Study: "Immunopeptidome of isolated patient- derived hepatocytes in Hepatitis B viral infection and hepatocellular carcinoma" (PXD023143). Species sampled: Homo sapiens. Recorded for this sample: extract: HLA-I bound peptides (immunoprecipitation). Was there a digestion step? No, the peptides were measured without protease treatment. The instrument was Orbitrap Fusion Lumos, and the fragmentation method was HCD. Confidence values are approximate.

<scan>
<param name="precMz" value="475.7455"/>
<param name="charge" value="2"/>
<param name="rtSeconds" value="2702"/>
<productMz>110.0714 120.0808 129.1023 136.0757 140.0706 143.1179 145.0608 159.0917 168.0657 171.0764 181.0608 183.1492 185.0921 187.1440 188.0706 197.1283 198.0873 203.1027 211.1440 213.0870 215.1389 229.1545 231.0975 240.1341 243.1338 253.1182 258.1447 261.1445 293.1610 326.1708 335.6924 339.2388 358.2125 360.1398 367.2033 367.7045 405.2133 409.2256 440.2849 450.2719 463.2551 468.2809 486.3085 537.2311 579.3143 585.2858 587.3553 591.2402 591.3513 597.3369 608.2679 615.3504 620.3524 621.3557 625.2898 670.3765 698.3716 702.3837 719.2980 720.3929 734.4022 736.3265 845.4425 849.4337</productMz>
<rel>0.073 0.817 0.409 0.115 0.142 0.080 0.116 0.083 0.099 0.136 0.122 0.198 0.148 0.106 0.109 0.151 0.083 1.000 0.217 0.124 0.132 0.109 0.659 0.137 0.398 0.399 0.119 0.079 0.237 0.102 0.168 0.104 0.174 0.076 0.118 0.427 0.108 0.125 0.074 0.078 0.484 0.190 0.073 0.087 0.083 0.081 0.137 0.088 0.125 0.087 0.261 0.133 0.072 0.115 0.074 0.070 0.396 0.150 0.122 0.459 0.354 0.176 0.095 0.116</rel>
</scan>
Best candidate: TEEKPIFS, probability 99%
Molecular formula: C43H67N9O15 | Calculated mass: 949.4757 Da | Source protein: ATP synthase F(1) complex subunit gamma, mitochondrial (ATP5F1C, P36542) | Residues the ladder does not order: none
Peak identities: 120.0808 (immonium F) | 183.1492 (int PI-CO) | 203.1027 (a2) | 211.1440 (int PI) | 213.0870 (b2-H2O) | 231.0975 (b2) | 240.1341 (int EK-H2O) | 253.1182 (y2) | 258.1447 (int EK) | 339.2388 (int KPI) | 358.2125 (int PIF) | 360.1398 (b3) | 463.2551 (y4) | 468.2809 (int EKPI) | 486.3085 (int KPIF) | 585.2858 (b5) | 591.3513 (y5) | 670.3765 (a6) | 698.3716 (b6) | 702.3837 (y6-H2O) | 720.3929 (y6) | 845.4425 (b7) | 849.4337 (y7)